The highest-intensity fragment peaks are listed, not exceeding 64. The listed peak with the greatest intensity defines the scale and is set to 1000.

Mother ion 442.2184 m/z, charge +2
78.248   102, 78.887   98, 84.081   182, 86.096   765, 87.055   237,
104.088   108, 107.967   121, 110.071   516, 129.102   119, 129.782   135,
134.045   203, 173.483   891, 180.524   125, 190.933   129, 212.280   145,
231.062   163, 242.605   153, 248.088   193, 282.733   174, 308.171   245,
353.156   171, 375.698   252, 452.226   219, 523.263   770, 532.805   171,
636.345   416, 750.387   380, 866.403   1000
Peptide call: AVHSGALND, probability 0.99
Mods: none
Molecular formula: C36H58N12O14
Monoisotopic mass: 882.4195 Da
Error: +3.1 ppm
Bond coverage: 5 of 8
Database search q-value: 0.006
From protein: T-complex protein 1 subunit alpha (TCP1, P17987)
Measured neutral mass: 882.422 Da
What each peak is: 86.10 is L/I immonium, 87.06 is N immonium, 110.07 is H immonium, 134.05 is y1, 231.06 is y2-17, 248.09 is y2, 308.17 is b3, 353.16 is internal HSGA, 375.70 is b8^2+, 452.23 is b5, 523.26 is b6, 636.35 is b7, 750.39 is b8

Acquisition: Source organism: Homo sapiens. Sample conditions: run type: fraction series; strain: SK-N-MC expressing HLA-A*02:01; material: cells; health: Ewing sarcoma; treatment: untreated; extract: HLA class I peptides (bb7.2 immunoprecipitation); fraction: 2. Prep note: protease digestion skipped. The mass spectrometer was Orbitrap Fusion.